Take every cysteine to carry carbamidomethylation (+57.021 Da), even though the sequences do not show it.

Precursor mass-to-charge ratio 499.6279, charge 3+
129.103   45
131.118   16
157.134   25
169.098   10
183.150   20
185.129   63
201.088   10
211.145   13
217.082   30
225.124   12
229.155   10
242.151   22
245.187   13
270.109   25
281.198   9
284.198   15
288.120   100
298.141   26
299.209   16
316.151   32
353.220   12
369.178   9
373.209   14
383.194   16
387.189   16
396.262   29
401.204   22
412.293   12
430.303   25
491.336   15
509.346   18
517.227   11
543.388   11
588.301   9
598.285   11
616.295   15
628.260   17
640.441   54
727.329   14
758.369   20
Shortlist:
1) IQEGSKDVPIGKLL	highly likely, 90%
Modifications: none | Bond coverage: 6 of 13 | Observed mass: 1495.862 Da | Order taken from the database: I1-Q2, E3-D7, G11-K12
Labelled peaks: b2-NH3 at 225.124; b2 at 242.151; y2 at 245.187; y4-H2O at 412.293; y4 at 430.303; y5 at 543.388; y6 at 640.441; b7 at 758.369

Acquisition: Source organism: Caenorhabditis elegans. The protein sample was treated with chymotrypsin for digestion.